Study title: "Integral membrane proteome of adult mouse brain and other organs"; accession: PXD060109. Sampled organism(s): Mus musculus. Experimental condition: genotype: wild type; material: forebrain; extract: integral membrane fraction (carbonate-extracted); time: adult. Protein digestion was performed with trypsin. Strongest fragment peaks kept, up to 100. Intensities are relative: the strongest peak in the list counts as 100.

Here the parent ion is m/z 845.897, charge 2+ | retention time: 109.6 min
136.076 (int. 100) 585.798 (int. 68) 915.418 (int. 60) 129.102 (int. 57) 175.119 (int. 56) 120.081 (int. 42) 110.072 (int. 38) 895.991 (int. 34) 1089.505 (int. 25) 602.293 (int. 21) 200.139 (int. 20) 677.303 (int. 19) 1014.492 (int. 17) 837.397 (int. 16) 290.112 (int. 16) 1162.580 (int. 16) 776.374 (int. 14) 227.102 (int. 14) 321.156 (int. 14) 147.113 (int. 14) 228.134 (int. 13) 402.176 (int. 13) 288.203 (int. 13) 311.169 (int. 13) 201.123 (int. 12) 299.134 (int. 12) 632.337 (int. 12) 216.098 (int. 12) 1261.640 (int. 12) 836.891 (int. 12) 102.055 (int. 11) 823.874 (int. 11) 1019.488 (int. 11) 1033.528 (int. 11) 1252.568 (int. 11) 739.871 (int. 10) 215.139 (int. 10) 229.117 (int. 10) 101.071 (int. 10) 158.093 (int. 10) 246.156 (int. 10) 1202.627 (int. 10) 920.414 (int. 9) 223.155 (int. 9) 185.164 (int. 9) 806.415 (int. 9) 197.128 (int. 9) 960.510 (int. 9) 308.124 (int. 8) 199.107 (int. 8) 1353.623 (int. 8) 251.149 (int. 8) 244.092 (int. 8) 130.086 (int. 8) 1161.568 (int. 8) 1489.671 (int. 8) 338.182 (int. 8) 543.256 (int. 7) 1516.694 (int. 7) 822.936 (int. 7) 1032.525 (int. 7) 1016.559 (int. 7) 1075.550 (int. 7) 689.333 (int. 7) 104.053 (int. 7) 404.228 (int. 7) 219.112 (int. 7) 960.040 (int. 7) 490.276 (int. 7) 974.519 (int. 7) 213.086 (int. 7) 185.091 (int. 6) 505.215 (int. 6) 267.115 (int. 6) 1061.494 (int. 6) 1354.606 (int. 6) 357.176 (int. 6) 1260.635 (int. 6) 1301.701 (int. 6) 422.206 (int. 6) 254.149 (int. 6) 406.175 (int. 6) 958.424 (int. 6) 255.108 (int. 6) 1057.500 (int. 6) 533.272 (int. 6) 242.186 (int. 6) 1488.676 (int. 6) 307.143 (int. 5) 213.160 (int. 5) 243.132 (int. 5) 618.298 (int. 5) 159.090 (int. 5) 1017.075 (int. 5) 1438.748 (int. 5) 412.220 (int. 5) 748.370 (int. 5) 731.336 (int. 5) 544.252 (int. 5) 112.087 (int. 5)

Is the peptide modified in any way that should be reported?
Modified: yes (cyclisation to pyroglutamate on the N-terminus).

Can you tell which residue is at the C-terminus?
R, that is, arginine.

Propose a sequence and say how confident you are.
1. (pyro)-QFFDRVPSEYTYR, probability 0.99

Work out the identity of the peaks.
imm Y at 136.076, y9^2+ at 585.798, y7 at 915.418, y1 at 175.119, imm F at 120.081, b9 at 1089.505, y4 at 602.293, b5 at 677.303, y8 at 1014.492, prec-H2O^2+ isotope at 837.397, b6 at 776.374, y2-NH3 at 321.156, prec-H2O^2+ at 836.891, imm E at 102.055, b10 at 1252.568, imm Q at 101.071, y1-NH3 at 158.093, int(VP) at 197.128, b11 at 1353.623, a12 isotope at 1489.671, y2 at 338.182, b12 at 1516.694, int(PS) at 185.091, y3-NH3 at 422.206, b3 at 406.175, a12 at 1488.676, y5 at 731.336, imm R-NH3 at 112.087

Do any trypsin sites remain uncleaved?
Count: 1. Location: after R5.

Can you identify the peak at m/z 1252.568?
m/z 1252.568 represents b10, namely the first 10 residues (QFFDRVPSEY), charge 1+.

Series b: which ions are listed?
b3, b5, b6, b9, b10, b11 and b12.